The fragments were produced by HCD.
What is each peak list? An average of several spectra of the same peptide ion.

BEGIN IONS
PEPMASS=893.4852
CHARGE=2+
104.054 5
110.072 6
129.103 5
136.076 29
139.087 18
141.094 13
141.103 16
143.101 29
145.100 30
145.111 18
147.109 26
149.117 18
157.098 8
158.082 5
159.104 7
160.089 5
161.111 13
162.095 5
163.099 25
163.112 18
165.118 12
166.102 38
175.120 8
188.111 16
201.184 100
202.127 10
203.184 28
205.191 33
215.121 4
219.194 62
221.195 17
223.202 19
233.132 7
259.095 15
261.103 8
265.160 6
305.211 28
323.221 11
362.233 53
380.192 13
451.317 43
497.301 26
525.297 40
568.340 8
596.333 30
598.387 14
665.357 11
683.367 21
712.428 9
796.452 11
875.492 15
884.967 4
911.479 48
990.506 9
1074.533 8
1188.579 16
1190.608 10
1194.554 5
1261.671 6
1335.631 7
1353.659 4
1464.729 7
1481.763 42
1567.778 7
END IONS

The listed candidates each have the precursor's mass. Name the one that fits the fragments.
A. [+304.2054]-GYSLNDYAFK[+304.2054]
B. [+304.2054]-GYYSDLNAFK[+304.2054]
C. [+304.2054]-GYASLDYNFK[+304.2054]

Choice C, [+304.2054]-GYASLDYNFK[+304.2054].

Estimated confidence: 99%
Fragment annotation: 362.233 (b1), 911.479 (b6), 451.317 (y1), 525.297 (b2), 596.333 (b3), 136.076 (imm(Y)), 305.211 (whole tag), 497.301 (a2), 683.367 (b4), 1188.579 (b8), 875.492 (y4), 598.387 (y2), 665.357 (b4-18), 796.452 (b5), 712.428 (y3), 990.506 (y5), 1074.533 (b7), 568.340 (a3), 1261.671 (y8), 884.967 (precursor-17(2+))